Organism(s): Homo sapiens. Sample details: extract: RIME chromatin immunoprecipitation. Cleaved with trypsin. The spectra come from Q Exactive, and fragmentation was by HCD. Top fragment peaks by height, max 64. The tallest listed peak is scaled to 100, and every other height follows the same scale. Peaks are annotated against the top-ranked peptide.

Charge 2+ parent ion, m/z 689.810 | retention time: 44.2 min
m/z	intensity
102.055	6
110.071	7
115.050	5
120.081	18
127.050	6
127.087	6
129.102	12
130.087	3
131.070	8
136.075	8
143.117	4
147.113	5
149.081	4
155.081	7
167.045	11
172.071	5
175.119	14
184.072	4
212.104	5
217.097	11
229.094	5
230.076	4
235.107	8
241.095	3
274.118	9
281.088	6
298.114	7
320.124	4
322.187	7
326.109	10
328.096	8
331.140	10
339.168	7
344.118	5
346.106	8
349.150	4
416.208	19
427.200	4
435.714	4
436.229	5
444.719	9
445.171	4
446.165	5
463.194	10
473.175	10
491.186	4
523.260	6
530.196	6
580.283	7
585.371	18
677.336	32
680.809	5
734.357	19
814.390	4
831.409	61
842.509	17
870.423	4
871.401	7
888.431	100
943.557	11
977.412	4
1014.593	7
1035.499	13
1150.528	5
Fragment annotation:
115.050,b2
120.081,imm. F
127.087,internal GP-CO
155.081,internal GP
172.071,b3
175.119,y1
212.104,internal GPG
229.094,b4
230.076,internal GGN(deam)
320.124,internal GN(deam)F
322.187,y2
326.109,b5-H2O
331.140,internal SNF-H2O
344.118,b5
349.150,internal SNF
416.208,y8²⁺
435.714,y9-H2O²⁺
436.229,y3
444.719,y9²⁺
463.194,a6
473.175,b6-H2O
491.186,b6
523.260,y4
530.196,b7-H2O
580.283,y5
677.336,y6
680.809,precursor-H2O²⁺
734.357,y7
814.390,y8-NH3
831.409,y8
870.423,y9-H2O
871.401,y9-NH3
888.431,y9
1035.499,y10
1150.528,y11
Proposed peptide: GGGGN(deam)FGPGPGSNFR
Chance of being right: 0.99
Modified residues: deamidation on N5; Molecular formula: C59H83N19O20; Calculated mass: 1377.6062 Da; Share of listed intensity explained: 67%; Bonds covered: 13 of 14; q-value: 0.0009; Source protein: Heterogeneous nuclear ribonucleoproteins A2/B1 (HNRNPA2B1, P22626); Taxon: Homo sapiens; Neutral mass: 1377.605 Da